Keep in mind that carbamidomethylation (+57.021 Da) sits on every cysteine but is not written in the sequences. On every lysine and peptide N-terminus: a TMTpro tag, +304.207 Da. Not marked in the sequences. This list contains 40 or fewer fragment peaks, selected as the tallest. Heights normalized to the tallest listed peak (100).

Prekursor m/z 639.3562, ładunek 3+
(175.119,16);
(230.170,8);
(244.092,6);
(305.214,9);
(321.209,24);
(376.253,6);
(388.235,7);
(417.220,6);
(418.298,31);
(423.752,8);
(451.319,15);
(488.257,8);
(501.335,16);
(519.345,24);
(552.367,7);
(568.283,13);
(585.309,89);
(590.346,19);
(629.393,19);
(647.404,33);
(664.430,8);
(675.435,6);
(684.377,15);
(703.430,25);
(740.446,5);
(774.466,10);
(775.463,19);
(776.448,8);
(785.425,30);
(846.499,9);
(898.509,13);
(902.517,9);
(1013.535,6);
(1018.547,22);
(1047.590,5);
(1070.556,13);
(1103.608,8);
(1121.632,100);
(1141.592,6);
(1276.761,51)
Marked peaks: 175.12 is y1 +R | 417.22 is y4 +GGQ | 488.26 is y5 +A | 585.31 is y6 +P | 684.38 is y7 +V | 785.43 is y8 +T | 898.51 is y9 +L | 1013.54 is y10 +D | 1070.56 is y11 +G | 1141.59 is y12 +A | 418.30 is b1 +L | 519.35 is b2 +T | 647.40 is b3 +Q | 775.46 is b4 +Q | 846.50 is b5 +A | 1018.55 is b7 +GD | 568.28 is y6-17 | 501.34 is b2-18 | 629.39 is b3-18 | 244.09 is int(AGD) | 305.21 is whole tag
Sequences that fit:
- LTQQAGDLTVPAGGQR, probability 0.99
Calculated mass: 1915.0448 Da
Precursor error: +1.0 ppm
Intensity explained: 55%
From protein: Arfaptin-1 (Arfip1, G5E8V9)
Protein positions: 88-103
Protein's organism: Mus musculus
Measured neutral mass: 1915.047 Da

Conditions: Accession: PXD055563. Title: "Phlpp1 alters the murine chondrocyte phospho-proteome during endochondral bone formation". This sample is of Mus musculus origin. Sample details: material: chondrocytes; extract: total protein (unenriched); fraction: 02. Enzymatic digestion was performed using trypsin. Instrument | Orbitrap Fusion Lumos.